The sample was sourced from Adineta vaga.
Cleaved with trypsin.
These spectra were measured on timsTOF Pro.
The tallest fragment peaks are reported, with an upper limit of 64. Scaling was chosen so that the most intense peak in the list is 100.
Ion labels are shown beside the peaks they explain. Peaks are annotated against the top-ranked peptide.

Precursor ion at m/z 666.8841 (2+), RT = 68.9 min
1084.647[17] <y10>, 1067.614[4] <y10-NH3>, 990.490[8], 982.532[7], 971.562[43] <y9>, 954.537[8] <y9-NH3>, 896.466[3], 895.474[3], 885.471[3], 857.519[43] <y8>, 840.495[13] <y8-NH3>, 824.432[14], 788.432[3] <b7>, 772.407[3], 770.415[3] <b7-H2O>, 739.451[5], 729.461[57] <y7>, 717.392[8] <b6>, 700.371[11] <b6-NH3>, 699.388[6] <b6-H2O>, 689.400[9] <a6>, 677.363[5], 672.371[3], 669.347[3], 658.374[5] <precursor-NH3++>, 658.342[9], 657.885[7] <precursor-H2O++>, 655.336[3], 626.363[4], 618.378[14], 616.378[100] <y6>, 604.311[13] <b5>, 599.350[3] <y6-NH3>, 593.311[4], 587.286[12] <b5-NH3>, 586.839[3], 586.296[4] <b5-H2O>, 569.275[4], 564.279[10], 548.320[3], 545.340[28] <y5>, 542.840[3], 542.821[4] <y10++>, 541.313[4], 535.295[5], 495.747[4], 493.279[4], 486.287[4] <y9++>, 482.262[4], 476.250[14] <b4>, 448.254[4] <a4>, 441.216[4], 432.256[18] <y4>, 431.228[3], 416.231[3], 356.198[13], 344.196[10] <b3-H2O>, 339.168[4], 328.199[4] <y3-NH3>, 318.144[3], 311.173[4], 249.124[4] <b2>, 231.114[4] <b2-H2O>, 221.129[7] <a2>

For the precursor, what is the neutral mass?
Subtract 1.00728 from the m/z and multiply the result by 2: 1331.754 Da.

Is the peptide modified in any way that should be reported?
None to report.

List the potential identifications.
1. FTLNQIAISGIR (0.99)

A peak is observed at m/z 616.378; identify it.
That peak, m/z 616.378, is y6: the last 6 residues (AISGIR), charge 1+.

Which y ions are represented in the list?
y4, y5, y6, y7, y8, y9 and y10.

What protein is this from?
MHD domain-containing protein (XAT740_LOCUS49368, A0A816BVE3, Adineta ricciae), residues 467 to 478 (not unique: other genes encoding it, 7).